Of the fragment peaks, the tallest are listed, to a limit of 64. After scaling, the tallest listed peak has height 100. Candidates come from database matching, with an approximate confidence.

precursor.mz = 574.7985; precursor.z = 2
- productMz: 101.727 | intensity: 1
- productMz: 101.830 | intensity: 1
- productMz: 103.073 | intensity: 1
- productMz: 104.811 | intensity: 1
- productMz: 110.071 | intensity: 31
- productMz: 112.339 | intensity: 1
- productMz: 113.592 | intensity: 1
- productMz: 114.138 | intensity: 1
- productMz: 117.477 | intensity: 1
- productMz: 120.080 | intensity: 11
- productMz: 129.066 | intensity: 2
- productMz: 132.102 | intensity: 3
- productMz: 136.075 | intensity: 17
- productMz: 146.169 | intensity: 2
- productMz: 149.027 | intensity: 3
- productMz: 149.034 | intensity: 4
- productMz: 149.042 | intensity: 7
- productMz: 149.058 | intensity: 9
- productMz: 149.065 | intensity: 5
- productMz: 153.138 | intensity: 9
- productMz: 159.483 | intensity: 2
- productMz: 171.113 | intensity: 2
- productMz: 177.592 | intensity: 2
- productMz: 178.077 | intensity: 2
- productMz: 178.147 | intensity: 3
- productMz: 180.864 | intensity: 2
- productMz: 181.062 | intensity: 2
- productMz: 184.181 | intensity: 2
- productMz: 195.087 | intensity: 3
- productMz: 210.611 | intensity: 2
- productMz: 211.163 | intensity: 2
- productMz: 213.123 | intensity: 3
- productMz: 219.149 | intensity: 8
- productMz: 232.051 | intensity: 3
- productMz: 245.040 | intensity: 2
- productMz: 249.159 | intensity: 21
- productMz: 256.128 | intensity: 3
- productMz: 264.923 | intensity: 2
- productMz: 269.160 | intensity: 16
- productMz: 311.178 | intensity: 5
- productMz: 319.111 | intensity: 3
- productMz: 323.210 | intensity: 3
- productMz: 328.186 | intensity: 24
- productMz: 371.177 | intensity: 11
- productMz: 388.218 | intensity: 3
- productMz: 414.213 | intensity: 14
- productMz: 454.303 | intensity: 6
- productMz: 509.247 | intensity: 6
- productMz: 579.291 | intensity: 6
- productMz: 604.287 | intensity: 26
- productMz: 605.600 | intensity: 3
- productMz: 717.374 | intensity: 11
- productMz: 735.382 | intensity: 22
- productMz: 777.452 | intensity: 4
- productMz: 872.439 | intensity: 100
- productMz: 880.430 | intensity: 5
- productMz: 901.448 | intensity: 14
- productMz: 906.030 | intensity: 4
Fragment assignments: {"110.07": "immonium H", "120.08": "immonium F", "132.10": "y_1+", "136.08": "immonium Y", "195.09": "internal HG", "249.16": "a_2+", "269.16": "y_2+", "414.21": "b_3+", "509.25": "b_8++", "579.29": "y_4+", "717.37": "b_6+", "735.38": "y_6+", "872.44": "y_7+", "880.43": "b_7+"}
Call: YIHGVFYHL
Est. probability: 99%
Formula: C58H77N13O12; Explained intensity: 58%; Cleavages seen: 6 of 8; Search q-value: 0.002; Source protein: Peroxisome biogenesis factor 10 (PEX10, O60683); Taxon: Homo sapiens; Precursor neutral mass: 1147.582 Da

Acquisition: Species sampled: Homo sapiens. Conditions of this sample: strain: CD4.221 HLA-C*03:03 transfectant; material: B cell line cells; treatment: HIV-1 NL4-3 infection; extract: HLA class I-bound peptides (W6/32 immunoprecipitation). Note that the peptides were measured with no protease digestion. MS used: Orbitrap Fusion Lumos.